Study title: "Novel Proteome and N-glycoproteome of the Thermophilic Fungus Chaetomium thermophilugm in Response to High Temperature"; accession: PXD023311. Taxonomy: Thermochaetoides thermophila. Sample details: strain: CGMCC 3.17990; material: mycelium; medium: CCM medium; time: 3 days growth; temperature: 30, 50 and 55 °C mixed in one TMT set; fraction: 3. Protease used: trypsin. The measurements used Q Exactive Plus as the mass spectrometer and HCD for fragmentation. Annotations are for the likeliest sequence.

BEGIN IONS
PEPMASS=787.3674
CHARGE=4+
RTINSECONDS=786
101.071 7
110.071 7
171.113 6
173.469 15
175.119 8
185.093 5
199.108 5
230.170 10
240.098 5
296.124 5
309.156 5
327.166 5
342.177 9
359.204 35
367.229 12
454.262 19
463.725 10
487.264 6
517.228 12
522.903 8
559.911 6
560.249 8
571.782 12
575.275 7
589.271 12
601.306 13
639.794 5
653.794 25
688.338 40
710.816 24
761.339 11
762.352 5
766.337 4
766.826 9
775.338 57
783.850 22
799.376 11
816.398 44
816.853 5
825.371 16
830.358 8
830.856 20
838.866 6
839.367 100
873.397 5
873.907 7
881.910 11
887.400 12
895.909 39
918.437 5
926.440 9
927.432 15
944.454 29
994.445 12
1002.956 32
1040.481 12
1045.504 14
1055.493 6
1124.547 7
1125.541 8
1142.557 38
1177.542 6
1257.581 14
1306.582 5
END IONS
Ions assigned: y1 +R at 175.119, y3 +PS at 359.204, y4 +Q at 487.264, y5 +N at 601.306, y6 +S at 688.338, y7 +Q at 816.398, y8 +Q at 944.454, y9 +T at 1045.504, y10 +P at 1142.557, y10^2+ at 571.782, y11 +D at 1257.581, b1 +[TMT6plex]-H at 367.229, b2 +S at 454.262, b6 at 926.440, b6^2+ at 463.725, b7 +N at 1040.481, b8 +H at 1177.542, b8^2+ at 589.271, b9 +E at 1306.582, b9^2+ at 653.794, b10^2+ +N at 710.816, b11^2+ +E at 775.338, b11^3+ at 517.228, b12^2+ +Q at 839.367, b12^3+ at 559.911, b13^2+ +L at 895.909, b15^2+ +VD at 1002.956, b21^3+ at 887.400, y3-17 at 342.177, y7-17 at 799.376, y10-18 at 1124.547, b11-18^2+ at 766.337, b11-17^2+ at 766.826, b12-18^2+ at 830.358, b12-17^2+ at 830.856, b15-17^2+ at 994.445, internal PT-28 at 171.113, internal SP at 185.093, internal PT at 199.108, internal PTQ-18 at 309.156, internal PTQ at 327.166, Imm-Q at 101.071, Imm-H at 110.071, cleaved tag at 230.170, b12^3+ isotope at 560.249, y10-18 isotope at 1125.541
Best match: [TMT6plex]-HSPC[Carbamidomethyl]SQNHENEQLVDPTQQSNQPSR (99%)
PTMs: a TMT 6/10/11-plex tag on the N-terminus and carbamidomethylation on C4
Mass error: -0.9 ppm
Intensity explained: 83%
Backbone bonds with an ion: 20 of 24
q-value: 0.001
Protein: Major facilitator superfamily (MFS) profile domain-containing protein (CTHT_0011830, G0S0Z9)
Position in protein: 236-260
Observed mass: 3145.440 Da
Residues whose order the peaks leave open: P3-Q6, P23-S24